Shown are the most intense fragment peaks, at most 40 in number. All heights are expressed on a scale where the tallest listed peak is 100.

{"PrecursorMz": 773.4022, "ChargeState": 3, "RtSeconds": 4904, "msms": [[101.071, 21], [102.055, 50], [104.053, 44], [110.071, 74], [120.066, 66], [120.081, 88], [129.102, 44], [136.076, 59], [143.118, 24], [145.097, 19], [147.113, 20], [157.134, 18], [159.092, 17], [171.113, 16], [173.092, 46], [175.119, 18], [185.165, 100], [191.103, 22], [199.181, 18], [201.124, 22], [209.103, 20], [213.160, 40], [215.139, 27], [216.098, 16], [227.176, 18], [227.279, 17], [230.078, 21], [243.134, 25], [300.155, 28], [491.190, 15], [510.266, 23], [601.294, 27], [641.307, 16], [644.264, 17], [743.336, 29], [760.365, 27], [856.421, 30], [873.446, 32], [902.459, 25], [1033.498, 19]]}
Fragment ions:
| m/z | ion |
|---|---|
| 120.066 | y1 +T |
| 191.103 | y2 +A |
| 601.294 | y6 |
| 902.459 | y9 +TTV |
| 1033.498 | y10 +M |
| 213.160 | b2 +VI |
| 760.365 | b7 |
| 873.446 | b8 +I |
| 102.055 | y1-H2O |
| 173.092 | y2-H2O |
| 743.336 | b7-NH3 |
| 856.421 | b8-NH3 |
| 185.165 | a2 |
| 143.118 | internal-GI-CO |
| 171.113 | internal-GI |
| 199.181 | internal-II-CO |
| 201.124 | internal-TV |
| 209.103 | internal-HA |
| 215.139 | internal-IE-CO |
| 227.176 | internal-II |
| 230.078 | internal-ND |
| 243.134 | internal-IE |
| 300.155 | internal-IEG |
| 491.190 | internal-NDNF |
| 104.053 | imm(M) |
| 110.071 | imm(H) |
| 120.081 | imm(F) |
Peptide candidates:
* VINDNFGIIEGLMTTVHATTAT, probability 0.90
Molecular formula: C101H164N26O34S
Bonds covered: 8 of 21
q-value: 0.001
Precursor neutral mass: 2317.185 Da
Peptide ends: one end was not made by the enzyme

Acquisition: Protein cleavage by trypsin. Fragmentation was done with HCD.